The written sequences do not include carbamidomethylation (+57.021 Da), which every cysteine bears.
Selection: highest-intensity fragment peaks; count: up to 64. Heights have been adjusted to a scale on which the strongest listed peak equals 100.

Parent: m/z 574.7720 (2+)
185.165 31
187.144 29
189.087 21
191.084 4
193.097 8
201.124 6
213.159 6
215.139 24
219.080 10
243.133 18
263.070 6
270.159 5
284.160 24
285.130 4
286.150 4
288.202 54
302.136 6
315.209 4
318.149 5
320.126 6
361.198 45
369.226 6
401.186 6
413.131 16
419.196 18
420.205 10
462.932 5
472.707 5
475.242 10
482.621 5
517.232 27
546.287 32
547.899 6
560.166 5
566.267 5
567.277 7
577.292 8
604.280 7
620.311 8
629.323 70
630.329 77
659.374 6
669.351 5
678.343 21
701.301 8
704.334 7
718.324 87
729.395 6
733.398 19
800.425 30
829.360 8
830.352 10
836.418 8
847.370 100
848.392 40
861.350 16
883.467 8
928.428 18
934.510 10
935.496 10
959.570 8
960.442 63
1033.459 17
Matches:
- STLENQ(deam)NWR, leaning
- STLENQN(deam)WR, doubtful
Species: Homo sapiens
Peak identities (first sequence): 847.370 (y6); 718.324 (y5); 960.442 (y7); 361.198 (y2); 284.160 (b3-H2O); 189.087 (b2); 830.352 (y6-NH3); 475.242 (y3); 829.360 (y6-H2O); 701.301 (y5-NH3); 604.280 (y4)

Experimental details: Organism: Homo sapiens. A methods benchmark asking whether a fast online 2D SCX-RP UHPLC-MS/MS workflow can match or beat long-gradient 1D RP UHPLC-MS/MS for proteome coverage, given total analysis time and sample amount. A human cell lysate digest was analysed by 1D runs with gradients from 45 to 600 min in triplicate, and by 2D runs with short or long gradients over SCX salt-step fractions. Recorded for this sample: run type: fraction series; material: cell lysate tryptic digest; method: 2D SCX-RP UHPLC-MS/MS, long gradients; fraction: SCX 20 mM salt step. Proteins were cut into peptides with trypsin. The experiment used HCD for fragmentation.